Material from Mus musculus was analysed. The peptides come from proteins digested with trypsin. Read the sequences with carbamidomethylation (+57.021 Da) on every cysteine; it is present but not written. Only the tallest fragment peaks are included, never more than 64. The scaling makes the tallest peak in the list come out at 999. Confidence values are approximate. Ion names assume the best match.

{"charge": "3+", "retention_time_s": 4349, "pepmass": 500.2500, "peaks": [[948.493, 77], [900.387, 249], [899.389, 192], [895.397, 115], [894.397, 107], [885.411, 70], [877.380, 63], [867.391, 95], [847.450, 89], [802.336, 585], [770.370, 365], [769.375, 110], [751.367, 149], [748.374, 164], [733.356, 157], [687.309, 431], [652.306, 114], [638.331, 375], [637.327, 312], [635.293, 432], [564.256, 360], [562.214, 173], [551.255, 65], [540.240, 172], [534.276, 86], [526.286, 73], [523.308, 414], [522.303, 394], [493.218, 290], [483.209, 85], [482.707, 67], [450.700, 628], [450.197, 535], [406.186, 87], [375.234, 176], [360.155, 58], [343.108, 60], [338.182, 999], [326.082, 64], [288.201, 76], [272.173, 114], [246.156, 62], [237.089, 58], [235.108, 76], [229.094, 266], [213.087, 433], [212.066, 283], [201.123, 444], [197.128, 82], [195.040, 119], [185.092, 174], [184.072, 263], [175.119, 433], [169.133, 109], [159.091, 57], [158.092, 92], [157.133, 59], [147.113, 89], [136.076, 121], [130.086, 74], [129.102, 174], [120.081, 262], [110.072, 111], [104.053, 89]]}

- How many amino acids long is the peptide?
  14 residues.

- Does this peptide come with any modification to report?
  No.

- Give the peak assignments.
  175.119 [y1 +R], 246.156 [y2 +A], 406.186 [y3 +C], 493.218 [y4 +S], 564.256 [y5 +A], 635.293 [y6 +A], 748.374 [y7 +L], 847.450 [y8 +V], 948.493 [y9 +T], 551.255 [b5], 652.306 [b6 +T], 751.367 [b7 +V], 158.092 [y1-NH3], 534.276 [y10-H2O 2+], 733.356 [b7-H2O], 201.123 [a2], 110.072 [imm H]

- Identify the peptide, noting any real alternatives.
  DLNAHTVLAASCAR - almost certain
Likely interfering peptide: VPDFSDYR/2 at m/z 499.73, with 197.128 [b2], 338.182 [y2], 540.240 [y4], 687.309 [y5], 802.336 [y6], 899.389 [y7]